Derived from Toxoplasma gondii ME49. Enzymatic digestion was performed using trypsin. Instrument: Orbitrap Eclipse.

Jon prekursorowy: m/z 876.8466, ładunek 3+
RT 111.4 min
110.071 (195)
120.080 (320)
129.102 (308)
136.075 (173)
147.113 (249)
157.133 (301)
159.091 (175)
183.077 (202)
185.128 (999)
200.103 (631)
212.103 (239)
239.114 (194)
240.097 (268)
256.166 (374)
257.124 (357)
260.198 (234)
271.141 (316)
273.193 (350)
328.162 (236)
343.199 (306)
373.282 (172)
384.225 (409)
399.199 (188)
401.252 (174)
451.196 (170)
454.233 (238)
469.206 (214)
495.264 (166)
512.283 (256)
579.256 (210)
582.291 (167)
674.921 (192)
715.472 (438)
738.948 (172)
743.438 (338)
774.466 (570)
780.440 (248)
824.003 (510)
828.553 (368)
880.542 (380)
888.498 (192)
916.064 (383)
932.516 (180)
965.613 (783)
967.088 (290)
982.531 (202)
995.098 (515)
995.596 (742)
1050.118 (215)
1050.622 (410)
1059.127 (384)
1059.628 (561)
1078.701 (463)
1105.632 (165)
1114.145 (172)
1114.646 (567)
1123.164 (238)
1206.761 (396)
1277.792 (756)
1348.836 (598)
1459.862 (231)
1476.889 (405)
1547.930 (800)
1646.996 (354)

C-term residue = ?
The residue is lysine (K).

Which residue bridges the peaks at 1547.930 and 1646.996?
The residue mass of valine (V) is 99.068, which matches the gap of 99.066.

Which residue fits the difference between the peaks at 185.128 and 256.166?
Spacing 71.038 -> alanine (A), residue mass 71.037.

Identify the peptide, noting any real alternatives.
LAAQQQGTALVAQAAQLHITLQLIK
Estimated probability: 99%
Alternatives: nothing close

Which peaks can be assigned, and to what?
185.128 = b2; 1547.930 = y14; 965.613 = y8; 1277.792 = y11; 995.596 = y19 2+ iso1; 200.103 = internal AQ; 1348.836 = y12; 774.466 = y14 2+; 1114.646 = y21-NH3 2+; 1059.628 = y20 2+ iso1; 995.098 = y19 2+; 824.003 = y15 2+; 1078.701 = y9; 715.472 = y6; 1050.622 = y20-NH3 2+; 384.225 = b4; 1476.889 = y13; 1206.761 = y10; 1059.127 = y20 2+; 916.064 = y17 2+; 880.542 = y16 2+; 256.166 = b3; 828.553 = y7; 257.124 = internal QQ; 1646.996 = y15; 271.141 = internal AAQ; 129.102 = y1-H2O; 343.199 = internal TLQ; 157.133 = a2; 512.283 = b5; 147.113 = y1; 1123.164 = y21 2+; 328.162 = internal AQQ; 260.198 = y2; 1459.862 = y13-NH3; 1050.118 = y20-H2O 2+; 982.531 = b10; 110.071 = imm(H); 674.921 = y12 2+; 399.199 = internal AAQQ; 738.948 = y13 2+; 1114.145 = y21-H2O 2+; 373.282 = y3

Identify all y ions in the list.
y1, y2, y3, y6, y7, y8, y9, y10, y11, y12, y13, y14, y15, y16, y17, y19, y20 and y21.